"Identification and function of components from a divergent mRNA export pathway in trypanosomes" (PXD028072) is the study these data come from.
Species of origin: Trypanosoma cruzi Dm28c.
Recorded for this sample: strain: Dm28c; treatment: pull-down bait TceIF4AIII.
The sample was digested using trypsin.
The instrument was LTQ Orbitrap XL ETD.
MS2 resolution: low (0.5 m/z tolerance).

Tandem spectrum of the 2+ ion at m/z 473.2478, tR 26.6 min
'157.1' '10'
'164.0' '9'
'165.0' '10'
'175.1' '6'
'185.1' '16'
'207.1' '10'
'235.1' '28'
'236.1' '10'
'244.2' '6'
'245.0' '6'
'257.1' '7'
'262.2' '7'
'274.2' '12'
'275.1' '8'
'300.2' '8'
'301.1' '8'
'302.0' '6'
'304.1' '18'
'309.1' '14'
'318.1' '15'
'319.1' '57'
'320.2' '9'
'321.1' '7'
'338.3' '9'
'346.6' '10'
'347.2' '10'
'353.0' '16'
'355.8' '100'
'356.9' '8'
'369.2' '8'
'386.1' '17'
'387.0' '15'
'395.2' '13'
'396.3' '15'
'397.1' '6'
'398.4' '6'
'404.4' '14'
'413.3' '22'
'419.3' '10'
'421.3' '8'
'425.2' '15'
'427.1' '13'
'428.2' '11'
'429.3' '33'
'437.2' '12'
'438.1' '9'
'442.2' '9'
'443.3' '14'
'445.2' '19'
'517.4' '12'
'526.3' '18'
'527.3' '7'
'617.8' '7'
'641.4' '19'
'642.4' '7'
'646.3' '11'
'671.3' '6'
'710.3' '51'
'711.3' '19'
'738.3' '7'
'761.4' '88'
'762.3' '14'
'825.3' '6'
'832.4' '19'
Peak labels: 404.4 = y3 +EQK, 517.4 = y4 +L, 646.3 = y5 +E, 761.4 = y6 +D, 832.4 = y7 +A, 185.1 = b2 +LA, 300.2 = b3 +D, 429.3 = b4 +E, 671.3 = b6 +LE, 257.1 = y2-H2O, 157.1 = a2, 762.3 = y6 13C
Putative IDs:
1) LADELEQK | 99%
Modified residues: none
Formula: C40H68N10O16
Calculated monoisotopic mass: 944.4815 Da
Precursor mass error: -0.5 ppm
Explained intensity: 24%
Backbone bonds with an ion: 6 of 7
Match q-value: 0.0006
Neutral mass: 944.481 Da